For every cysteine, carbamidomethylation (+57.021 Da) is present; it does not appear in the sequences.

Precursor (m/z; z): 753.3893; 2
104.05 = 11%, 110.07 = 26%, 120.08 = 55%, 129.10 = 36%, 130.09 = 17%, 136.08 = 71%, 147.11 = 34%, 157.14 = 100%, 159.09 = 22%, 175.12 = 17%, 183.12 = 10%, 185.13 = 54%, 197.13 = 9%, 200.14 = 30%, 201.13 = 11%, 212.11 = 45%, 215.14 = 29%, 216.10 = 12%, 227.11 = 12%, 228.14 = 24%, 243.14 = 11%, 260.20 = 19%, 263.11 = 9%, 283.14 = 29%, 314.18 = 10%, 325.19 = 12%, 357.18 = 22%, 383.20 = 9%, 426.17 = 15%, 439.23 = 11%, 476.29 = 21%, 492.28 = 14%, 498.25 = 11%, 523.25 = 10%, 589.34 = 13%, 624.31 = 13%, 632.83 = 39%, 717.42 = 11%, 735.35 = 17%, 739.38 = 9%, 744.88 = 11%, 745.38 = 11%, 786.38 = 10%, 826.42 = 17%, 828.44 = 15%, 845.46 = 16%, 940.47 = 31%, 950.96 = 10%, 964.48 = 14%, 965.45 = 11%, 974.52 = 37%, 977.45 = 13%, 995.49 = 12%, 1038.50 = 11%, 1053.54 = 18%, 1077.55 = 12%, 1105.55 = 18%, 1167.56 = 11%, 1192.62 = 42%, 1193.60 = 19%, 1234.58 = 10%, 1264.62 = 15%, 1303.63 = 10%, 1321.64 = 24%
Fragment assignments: 147.11 -> y1+, 260.20 -> y2+, 589.34 -> y5+, 717.42 -> y6+, 845.46 -> y7+, 974.52 -> y8+, 1105.55 -> y9+, 1321.64 -> y11+, 185.13 -> b2+, 314.18 -> b3+, 129.10 -> y1-H2O+, 130.09 -> y1-NH3+, 828.44 -> y7-NH3+, 1303.63 -> y11-H2O+, 383.20 -> b4-H2O+, 157.14 -> a2+, 744.88 -> prec-NH3++, 104.05 -> imm. M, 745.38 -> prec-NH3++ M+1
Best candidate: AIESMEQQLSELK
Probability correct: 0.99
Not ruled out: -
Modified residues: none; Monoisotopic mass: 1504.7443 Da; Error: +13.1 ppm; Matched intensity: 34%; Neutral mass: 1504.764 Da

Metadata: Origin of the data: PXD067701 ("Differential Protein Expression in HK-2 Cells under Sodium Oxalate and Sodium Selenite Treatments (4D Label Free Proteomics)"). This one is from Homo sapiens. The sample: strain: HK-2; material: cells. Digestion protease: trypsin. MS/MS on Q Exactive, fragmentation by HCD.